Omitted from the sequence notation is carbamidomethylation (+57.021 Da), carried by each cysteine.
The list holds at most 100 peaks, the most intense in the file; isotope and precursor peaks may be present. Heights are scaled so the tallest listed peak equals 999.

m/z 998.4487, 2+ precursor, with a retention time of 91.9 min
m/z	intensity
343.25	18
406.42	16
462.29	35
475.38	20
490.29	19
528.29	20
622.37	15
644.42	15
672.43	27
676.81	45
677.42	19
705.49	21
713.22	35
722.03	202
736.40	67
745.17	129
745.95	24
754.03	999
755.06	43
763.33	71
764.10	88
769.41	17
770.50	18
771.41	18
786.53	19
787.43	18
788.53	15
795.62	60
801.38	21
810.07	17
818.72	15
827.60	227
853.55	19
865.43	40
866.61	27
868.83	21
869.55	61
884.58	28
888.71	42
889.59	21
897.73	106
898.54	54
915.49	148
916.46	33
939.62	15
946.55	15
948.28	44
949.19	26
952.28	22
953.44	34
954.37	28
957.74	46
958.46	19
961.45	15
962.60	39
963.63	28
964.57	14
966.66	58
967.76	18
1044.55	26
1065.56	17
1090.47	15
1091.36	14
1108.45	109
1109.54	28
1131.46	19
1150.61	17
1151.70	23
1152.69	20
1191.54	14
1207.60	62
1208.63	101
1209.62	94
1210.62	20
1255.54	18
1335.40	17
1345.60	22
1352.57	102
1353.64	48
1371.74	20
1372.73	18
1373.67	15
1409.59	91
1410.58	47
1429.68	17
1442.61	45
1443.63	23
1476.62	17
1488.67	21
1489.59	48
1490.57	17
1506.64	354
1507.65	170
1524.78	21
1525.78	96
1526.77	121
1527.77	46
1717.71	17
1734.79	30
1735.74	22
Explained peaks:
736.40 y6
865.43 y7
1108.45 y9
1352.57 y11
676.81 y11²⁺
1409.59 y12
705.49 y12²⁺
1506.64 y13
754.03 y13²⁺
827.60 y14²⁺
884.58 y15²⁺
1131.46 b10
1734.79 b15
1488.67 y13-H2O
1489.59 y13-NH3
462.29 a4
866.61 y7 isotope
1109.54 y9 isotope
1353.64 y11 isotope
1410.58 y12 isotope
1490.57 y13-NH3 isotope
1507.65 y13 isotope
1735.74 b15 isotope
ID: LDNFPGPFENENM(ox)NVSR
Confidence in the match: 99%
Other contenders: none in contention
Elemental formula: C85H126N24O30S
Monoisotopic mass: 1994.8792 Da
Precursor mass error: +1.8 ppm
Share of listed intensity explained: 48%
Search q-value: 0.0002
Taxon: Drosophila melanogaster
Precursor neutral mass: 1994.883 Da
Order taken from the database: L1-D2, P7-F8, E9-N10, N12-V15, S16-R17

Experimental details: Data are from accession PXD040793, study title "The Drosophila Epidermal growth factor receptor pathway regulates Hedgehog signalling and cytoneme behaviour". Origin (species): Drosophila melanogaster. The sample: material: whole larvae; genotype: act-Gal4, Gal80ts > UAS-Ihog-RFP; treatment: RFP-Trap pull-down of Ihog-RFP; time: 18 h transgene expression; extract: RFP-Trap immunoprecipitate. Proteins were proteolysed with trypsin. Precursors were fragmented using CID; instrument: LTQ Orbitrap Velos. Fragment tolerance: 0.5 m/z.